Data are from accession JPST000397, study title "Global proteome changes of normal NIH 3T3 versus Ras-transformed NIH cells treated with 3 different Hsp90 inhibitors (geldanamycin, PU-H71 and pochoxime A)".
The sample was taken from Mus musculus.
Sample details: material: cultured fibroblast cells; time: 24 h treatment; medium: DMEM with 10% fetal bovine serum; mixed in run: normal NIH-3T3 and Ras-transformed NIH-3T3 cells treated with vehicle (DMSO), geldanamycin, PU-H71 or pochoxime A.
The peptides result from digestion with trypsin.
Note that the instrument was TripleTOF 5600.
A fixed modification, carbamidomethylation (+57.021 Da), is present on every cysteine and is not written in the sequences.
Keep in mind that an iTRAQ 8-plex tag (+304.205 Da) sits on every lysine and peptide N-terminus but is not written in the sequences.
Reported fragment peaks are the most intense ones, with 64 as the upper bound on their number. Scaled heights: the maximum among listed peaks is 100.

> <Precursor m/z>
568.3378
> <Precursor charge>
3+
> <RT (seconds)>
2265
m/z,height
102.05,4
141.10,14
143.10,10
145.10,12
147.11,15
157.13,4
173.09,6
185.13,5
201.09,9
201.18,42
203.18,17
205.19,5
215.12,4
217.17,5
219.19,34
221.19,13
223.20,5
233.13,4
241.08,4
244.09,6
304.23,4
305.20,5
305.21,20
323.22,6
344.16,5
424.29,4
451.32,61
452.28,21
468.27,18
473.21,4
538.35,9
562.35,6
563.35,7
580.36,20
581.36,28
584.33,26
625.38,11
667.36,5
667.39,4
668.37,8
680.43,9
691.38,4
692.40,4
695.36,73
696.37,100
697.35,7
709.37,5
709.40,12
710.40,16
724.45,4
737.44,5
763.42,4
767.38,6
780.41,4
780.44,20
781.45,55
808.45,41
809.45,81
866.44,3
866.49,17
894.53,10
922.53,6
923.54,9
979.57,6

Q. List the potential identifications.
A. YLVGELVSSK (confidence 85%)

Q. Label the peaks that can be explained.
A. 451.32 is y1, 581.36 is b2, 305.21 is intact tag, 468.27 is b1, 866.49 is b5, 625.38 is y3, 538.35 is y2, 680.43 is b3, 563.35 is b2-H2O, 979.57 is b6, 737.44 is b4, 102.05 is immonium E, 724.45 is y4

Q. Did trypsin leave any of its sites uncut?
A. There are none.